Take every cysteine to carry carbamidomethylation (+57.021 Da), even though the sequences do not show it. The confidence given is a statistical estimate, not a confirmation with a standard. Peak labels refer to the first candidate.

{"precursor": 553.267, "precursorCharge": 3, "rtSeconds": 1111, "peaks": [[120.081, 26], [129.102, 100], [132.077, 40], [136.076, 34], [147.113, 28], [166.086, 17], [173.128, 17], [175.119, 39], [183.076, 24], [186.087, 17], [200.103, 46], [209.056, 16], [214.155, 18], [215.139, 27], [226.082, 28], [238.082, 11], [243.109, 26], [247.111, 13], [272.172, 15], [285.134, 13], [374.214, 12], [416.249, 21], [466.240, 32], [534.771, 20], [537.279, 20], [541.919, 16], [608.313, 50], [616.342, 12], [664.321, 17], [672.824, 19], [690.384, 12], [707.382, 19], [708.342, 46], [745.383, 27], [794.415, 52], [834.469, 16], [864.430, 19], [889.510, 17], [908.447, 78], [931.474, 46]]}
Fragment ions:
175.12	y1+ +R
537.28	y4+ +SQF
608.31	y5+ +A
707.38	y6+ +V
794.42	y7+ +S
931.47	y8+ +H
466.24	y8++
534.77	y9++ +H
672.82	y11++ +EF
708.34	y12++ +A
243.11	b2+ +NQ
226.08	b2-NH3+
120.08	immonium F
Putative peptide: NQAEFHHSVASQFR (confidence 99%)
Mods: none | Molecular formula: C72H104N24O22 | Theoretical neutral mass: 1656.7757 Da | Cleavages seen: 9 of 13 | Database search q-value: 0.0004

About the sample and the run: In terms of species, the sample is from Capra hircus. Conditions of this sample: material: rumen fluid. Protein digestion was performed with trypsin. Acquisition was done on Q Exactive HF.